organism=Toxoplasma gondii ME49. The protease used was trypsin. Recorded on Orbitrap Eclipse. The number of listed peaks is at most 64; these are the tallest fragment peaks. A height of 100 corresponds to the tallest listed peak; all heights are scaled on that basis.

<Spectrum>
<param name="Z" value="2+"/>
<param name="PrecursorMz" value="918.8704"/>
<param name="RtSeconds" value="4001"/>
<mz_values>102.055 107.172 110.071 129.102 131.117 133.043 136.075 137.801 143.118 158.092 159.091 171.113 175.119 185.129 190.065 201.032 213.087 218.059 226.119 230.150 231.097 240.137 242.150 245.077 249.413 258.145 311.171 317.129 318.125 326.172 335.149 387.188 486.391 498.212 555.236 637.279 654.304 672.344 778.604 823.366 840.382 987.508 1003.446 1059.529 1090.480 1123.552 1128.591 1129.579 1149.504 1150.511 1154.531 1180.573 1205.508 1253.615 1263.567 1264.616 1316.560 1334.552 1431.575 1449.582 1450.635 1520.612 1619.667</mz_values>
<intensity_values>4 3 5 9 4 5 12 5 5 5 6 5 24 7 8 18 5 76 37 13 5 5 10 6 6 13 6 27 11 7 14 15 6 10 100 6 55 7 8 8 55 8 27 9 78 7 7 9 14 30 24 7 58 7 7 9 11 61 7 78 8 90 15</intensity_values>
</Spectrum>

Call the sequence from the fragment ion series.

In neutral form, the 2+ precursor at m/z 918.8704 has a mass of 1835.726 Da.

From the C-terminus, the y series, with water plus one proton (19.018) as its origin:
y1 175.119: +156.101 = R
y2 335.149: +160.030 = C(+57.02)
y3 498.212: +163.063 = Y
y4 555.236: +57.024 = G
y5 654.304: +99.068 = V
y6 840.382: +186.078 = W
y7 1003.446: +163.064 = Y
y8 1090.480: +87.034 = S
y9 1205.508: +115.028 = D
y10 1334.552: +129.044 = E
y11 1449.582: +115.030 = D
y12 1520.612: +71.030 = A
y13 1619.667: +99.055 = V
Mass difference, last y ion to MH+: 217.07 = a gap that could be C(+57.02) + G

Take a proton (1.007) as the start and read the b series from the N-terminus:
b2 218.059: +217.052 = a gap that could be C(+57.02) + G
b3 317.129: +99.070 = V

From these steps alone: {217.052}VADEDSYWVGYC[Carbamidomethyl]R.

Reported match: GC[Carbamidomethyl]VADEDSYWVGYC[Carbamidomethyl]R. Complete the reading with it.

217.052: GC[Carbamidomethyl], 217.052 by calculation
Whole peptide: calculated 1835.724 Da, measured 1835.726.

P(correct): 0.99
Labelled peaks: 102.055 is E immonium | 133.043 is C(cam) immonium | 136.075 is Y immonium | 143.118 is int VA-CO | 158.092 is y1-NH3 | 159.091 is W immonium | 171.113 is int VA | 175.119 is y1 | 190.065 is a2 | 218.059 is b2 | 245.077 is int DE | 317.129 is b3 | 318.125 is y2-NH3 | 335.149 is y2 | 498.212 is y3 | 555.236 is y4 | 637.279 is y5-NH3 | 654.304 is y5 | 823.366 is y6-NH3 | 840.382 is y6 | 1003.446 is y7 | 1090.480 is y8 | 1205.508 is y9 | 1334.552 is y10 | 1431.575 is y11-H2O | 1449.582 is y11 | 1520.612 is y12 | 1619.667 is y13